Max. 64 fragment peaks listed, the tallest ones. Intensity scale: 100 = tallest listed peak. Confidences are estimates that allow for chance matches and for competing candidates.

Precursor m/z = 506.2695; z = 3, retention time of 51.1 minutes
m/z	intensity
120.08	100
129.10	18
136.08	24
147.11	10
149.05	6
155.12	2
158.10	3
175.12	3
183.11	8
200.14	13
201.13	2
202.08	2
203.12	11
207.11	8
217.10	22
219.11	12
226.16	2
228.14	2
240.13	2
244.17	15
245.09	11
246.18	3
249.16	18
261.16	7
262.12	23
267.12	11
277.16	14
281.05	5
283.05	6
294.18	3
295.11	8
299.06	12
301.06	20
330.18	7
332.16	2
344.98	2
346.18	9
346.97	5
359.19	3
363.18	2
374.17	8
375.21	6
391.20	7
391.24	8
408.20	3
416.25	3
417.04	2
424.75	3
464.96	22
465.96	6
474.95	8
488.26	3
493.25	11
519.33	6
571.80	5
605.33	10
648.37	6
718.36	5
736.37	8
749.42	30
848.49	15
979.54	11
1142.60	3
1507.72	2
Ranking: {"FNLYMVTEKFPK": "high, 99%"}
PTMs: none; Formula: C73H109N15O18S; Calculated mass: 1515.7796 Da; Error: +4.7 ppm; Matched intensity: 62%; Bond coverage: 10 of 11; Organism: Homo sapiens; Precursor neutral mass: 1515.787 Da; Stretches of unproven order: F1-N2
Peak identities: 147.11: y1 +K, 244.17: y2 +P, 391.24: y3 +F, 519.33: y4 +K, 648.37: y5 +E, 749.42: y6 +T, 848.49: y7 +V, 424.75: y7^2+, 979.54: y8 +M, 1142.60: y9 +Y, 571.80: y9^2+, 262.12: b2 +FN, 375.21: b3 +L, 129.10: y1-18, 226.16: y2-18, 245.09: b2-17, 183.11: int(VT-18), 200.14: int(NL-28), 201.13: int(VT), 228.14: int(NL), 249.16: int(LY-28), 267.12: int(YM-28), 277.16: int(LY), 295.11: int(YM), 332.16: int(MVT), 359.19: int(TEK), 391.20: int(NLY), 408.20: int(LYM), 120.08: imm. F, 136.08: imm. Y

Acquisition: Sample source (organism): Homo sapiens. The protein sample was treated with trypsin for digestion. The experiment used HCD for fragmentation.